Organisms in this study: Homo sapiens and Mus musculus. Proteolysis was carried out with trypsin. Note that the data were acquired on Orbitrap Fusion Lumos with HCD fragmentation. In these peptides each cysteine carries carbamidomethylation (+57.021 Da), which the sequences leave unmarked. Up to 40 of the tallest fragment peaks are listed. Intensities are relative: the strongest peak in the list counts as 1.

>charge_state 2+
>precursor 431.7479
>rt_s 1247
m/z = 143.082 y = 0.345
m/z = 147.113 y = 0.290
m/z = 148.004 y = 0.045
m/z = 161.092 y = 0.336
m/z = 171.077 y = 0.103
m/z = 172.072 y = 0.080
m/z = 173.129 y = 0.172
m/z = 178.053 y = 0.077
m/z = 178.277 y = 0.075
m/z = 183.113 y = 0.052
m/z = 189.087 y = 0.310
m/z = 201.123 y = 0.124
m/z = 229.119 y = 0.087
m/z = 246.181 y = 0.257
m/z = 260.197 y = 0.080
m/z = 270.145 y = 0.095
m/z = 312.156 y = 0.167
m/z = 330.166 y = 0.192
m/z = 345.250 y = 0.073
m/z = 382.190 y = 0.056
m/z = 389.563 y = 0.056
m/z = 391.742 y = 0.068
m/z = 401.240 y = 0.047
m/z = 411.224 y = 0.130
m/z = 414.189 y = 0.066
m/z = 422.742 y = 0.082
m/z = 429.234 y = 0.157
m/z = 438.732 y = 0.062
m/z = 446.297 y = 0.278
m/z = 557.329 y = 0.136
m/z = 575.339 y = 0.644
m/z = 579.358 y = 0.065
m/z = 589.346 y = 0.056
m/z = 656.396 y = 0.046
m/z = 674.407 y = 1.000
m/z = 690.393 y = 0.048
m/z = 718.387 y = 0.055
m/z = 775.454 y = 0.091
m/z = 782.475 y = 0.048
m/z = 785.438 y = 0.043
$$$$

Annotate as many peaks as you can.
147.11 = y1 | 246.18 = y2 | 345.25 = y3 | 446.30 = y4 | 575.34 = y5 | 674.41 = y6 | 775.45 = y7 | 189.09 = b2 | 557.33 = y5-H2O | 656.40 = y6-H2O | 171.08 = b2-H2O | 270.15 = b3-H2O | 161.09 = a2 | 422.74 = precursor-H2O++ | 173.13 = int. TV-CO | 183.11 = int. TV-H2O | 201.12 = int. TV | 229.12 = int. VE | 312.16 = int. TVE-H2O | 330.17 = int. TVE | 429.23 = int. VETV

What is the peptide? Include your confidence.
1. STVETVVK: 99%